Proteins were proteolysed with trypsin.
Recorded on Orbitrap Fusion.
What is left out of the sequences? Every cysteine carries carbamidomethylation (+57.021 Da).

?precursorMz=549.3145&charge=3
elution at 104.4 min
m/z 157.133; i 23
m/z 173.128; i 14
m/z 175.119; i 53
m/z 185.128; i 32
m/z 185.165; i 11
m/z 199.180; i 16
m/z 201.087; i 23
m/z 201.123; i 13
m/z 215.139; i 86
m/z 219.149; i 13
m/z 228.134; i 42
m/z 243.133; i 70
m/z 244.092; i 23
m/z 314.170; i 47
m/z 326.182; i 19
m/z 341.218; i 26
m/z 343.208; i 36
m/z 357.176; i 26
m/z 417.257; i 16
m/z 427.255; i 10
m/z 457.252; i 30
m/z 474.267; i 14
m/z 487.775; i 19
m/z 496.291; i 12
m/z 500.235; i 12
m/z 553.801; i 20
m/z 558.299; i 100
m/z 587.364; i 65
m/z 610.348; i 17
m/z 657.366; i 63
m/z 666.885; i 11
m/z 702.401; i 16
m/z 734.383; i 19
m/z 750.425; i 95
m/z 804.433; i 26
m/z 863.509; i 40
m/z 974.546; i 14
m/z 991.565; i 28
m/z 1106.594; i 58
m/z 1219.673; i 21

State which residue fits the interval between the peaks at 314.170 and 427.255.
The gap equals 113.085 and corresponds to leucine or isoleucine (L/I), which has a residue mass of 113.084.

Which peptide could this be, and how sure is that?
IEALIDQLYGINKR 99%

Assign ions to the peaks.
  157.133 AL-CO internal
  175.119 y1
  185.128 AL internal
  201.087 EA internal
  215.139 a2
  243.133 b2
  244.092 DQ internal
  314.170 b3
  357.176 IDQ internal
  417.257 y3
  427.255 b4
  487.775 y8-NH3++
  496.291 y8++
  553.801 y9++
  587.364 y5
  610.348 y10++
  666.885 y11++
  702.401 y12++
  750.425 y6
  863.509 y7
  974.546 y8-NH3
  991.565 y8
  1106.594 y9
  1219.673 y10
Likely also present: VQLVGDDLFVTNPAR (3+), giving b2 228.134, b3 341.218, y3 343.208, y4 457.252, y5 558.299, y6 657.366, y7 804.433